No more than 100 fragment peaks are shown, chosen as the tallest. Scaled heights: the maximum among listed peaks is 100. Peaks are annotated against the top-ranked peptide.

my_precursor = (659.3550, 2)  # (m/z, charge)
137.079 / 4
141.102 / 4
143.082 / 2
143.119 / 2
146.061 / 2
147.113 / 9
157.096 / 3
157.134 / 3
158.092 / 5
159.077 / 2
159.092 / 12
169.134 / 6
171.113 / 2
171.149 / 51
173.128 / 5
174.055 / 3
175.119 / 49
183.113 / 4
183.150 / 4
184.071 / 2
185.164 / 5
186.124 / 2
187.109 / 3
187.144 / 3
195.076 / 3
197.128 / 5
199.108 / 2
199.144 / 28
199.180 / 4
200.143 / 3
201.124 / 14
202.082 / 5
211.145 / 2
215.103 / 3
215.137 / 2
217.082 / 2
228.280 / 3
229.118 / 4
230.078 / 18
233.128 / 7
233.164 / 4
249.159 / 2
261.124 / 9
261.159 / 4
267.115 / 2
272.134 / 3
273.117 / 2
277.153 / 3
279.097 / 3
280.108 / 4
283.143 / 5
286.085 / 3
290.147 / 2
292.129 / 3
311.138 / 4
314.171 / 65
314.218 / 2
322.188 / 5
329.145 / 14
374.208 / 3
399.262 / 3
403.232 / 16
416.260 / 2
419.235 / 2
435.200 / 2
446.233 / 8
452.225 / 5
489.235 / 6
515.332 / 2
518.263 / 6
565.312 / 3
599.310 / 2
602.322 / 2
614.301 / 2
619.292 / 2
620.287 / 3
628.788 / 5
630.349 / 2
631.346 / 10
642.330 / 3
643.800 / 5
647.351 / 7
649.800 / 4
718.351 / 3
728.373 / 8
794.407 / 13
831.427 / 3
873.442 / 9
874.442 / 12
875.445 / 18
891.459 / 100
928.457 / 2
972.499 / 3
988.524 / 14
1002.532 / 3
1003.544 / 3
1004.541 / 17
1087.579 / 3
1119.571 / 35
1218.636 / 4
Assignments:
ion	m/z
y1-NH3	158.092
a2	171.149
y1	175.119
int(LP-CO)	183.150
int(VD-CO)	187.109
b2	199.144
int(DL-CO)	201.124
int(LP)	211.145
int(VD)	215.103
int(DL)	229.118
int(PY-CO)	233.128
int(YI-CO)	249.159
int(PY)	261.124
y2-H2O	272.134
y2-NH3	273.117
int(YI)	277.153
y2	290.147
b3	314.171
int(LPY)	374.208
y3	403.232
y7++	446.233
int(DLPY)	489.235
y4	518.263
int(PYIDI)	602.322
y5	631.346
y6	794.407
y7-H2O	873.442
y7	891.459
y8	1004.541
y9	1119.571
y10	1218.636
Best hit: VVDLPYIDIDR - secure
Modifications: none | Chemical formula: C60H96N14O19 | Calculated mass: 1316.6976 Da | Precursor error: -1.6 ppm | Explained intensity: 62% | Cleavages seen: 10 of 10 | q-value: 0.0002 | Protein: Hemolymph protein 14 (HP14, I3WAD0) | Protein positions: 568-578 | Organism: Bombyx mori | Observed mass: 1316.695 Da

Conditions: Species: Bombyx mori. Experimental condition: material: whole animal; time: egg, freshly laid (white); stage: egg. Proteins were cut into peptides with trypsin. Measured on Orbitrap Exploris 480 (HCD).